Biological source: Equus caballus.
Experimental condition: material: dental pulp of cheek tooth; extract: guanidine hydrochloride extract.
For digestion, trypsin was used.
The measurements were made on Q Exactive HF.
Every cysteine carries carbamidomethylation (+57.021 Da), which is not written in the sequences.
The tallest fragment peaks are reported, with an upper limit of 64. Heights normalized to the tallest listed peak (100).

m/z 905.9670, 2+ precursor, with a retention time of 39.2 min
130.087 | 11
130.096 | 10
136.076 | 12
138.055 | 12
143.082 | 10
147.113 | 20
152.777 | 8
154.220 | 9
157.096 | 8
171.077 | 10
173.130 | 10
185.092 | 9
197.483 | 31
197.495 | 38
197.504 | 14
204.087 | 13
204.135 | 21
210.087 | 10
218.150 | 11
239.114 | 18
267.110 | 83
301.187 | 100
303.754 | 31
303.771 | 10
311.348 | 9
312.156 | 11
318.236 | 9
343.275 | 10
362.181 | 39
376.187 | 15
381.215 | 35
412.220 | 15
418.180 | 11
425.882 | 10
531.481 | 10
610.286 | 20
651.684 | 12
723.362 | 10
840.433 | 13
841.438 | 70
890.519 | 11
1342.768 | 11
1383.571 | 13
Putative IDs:
* HELTEISTVGVDTQPGK [0.90]
Modifications: none | Elemental formula: C77H127N21O29 | Precursor error: +4.7 ppm | Bond coverage: 6 of 16 | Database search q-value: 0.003 | Source protein: AHNAK nucleoprotein (AHNAK, A0A3Q2HJF2) | Residues: 188-204 | Protein's organism: Equus caballus | Measured neutral mass: 1809.919 Da | Residues the ladder does not order: H1-E2, L3-E5, S7-Q14
Peak identities:
130.087 | 11 (y1-NH3)
130.096 | 10 (?)
136.076 | 12 (?)
138.055 | 12 (?)
143.082 | 10 (?)
147.113 | 20 (y1)
152.777 | 8 (?)
154.220 | 9 (?)
157.096 | 8 (?)
171.077 | 10 (?)
173.130 | 10 (?)
185.092 | 9 (?)
197.483 | 31 (?)
197.495 | 38 (?)
197.504 | 14 (?)
204.087 | 13 (?)
204.135 | 21 (y2)
210.087 | 10 (?)
218.150 | 11 (?)
239.114 | 18 (a2)
267.110 | 83 (b2)
301.187 | 100 (y3)
303.754 | 31 (?)
303.771 | 10 (?)
311.348 | 9 (?)
312.156 | 11 (?)
318.236 | 9 (?)
343.275 | 10 (?)
362.181 | 39 (b3-H2O)
376.187 | 15 (?)
381.215 | 35 (?)
412.220 | 15 (y4-NH3)
418.180 | 11 (?)
425.882 | 10 (?)
531.481 | 10 (?)
610.286 | 20 (b5)
651.684 | 12 (?)
723.362 | 10 (b6)
840.433 | 13 (?)
841.438 | 70 (?)
890.519 | 11 (?)
1342.768 | 11 (?)
1383.571 | 13 (?)